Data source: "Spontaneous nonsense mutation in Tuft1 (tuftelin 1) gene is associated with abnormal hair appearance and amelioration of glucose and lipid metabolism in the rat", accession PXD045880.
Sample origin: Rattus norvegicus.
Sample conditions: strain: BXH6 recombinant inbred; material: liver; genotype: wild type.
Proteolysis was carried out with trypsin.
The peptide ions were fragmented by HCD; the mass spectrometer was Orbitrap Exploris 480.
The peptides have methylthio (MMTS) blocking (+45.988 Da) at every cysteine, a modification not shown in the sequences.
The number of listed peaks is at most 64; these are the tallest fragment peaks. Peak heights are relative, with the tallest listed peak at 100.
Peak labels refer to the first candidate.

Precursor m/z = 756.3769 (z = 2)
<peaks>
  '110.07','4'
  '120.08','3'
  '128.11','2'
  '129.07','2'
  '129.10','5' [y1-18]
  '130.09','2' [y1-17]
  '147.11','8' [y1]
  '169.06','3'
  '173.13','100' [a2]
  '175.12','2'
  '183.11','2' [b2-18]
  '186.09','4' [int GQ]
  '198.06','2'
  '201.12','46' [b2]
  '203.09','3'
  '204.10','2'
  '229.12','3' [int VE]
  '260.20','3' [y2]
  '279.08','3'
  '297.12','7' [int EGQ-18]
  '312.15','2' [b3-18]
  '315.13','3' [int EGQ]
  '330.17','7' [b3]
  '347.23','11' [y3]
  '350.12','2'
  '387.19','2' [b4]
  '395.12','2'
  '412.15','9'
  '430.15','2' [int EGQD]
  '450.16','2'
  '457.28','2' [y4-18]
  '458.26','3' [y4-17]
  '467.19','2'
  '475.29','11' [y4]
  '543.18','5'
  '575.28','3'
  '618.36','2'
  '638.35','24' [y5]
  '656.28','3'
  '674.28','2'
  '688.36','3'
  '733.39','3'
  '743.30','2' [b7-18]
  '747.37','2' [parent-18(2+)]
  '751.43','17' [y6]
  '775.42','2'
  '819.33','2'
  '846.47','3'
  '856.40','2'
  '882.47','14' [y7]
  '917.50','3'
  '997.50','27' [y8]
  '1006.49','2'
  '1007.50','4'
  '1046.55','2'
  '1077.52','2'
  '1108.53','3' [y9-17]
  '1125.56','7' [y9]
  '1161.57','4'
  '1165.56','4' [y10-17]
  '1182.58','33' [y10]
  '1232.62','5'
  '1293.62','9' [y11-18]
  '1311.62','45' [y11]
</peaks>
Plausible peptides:
1. TVEGQDMLYQSLK: confident
Formula: C65H106N16O23S; Precursor mass error: +3.6 ppm; Matched intensity: 82%; Taxon: Rattus norvegicus; Order taken from the database: T1-V2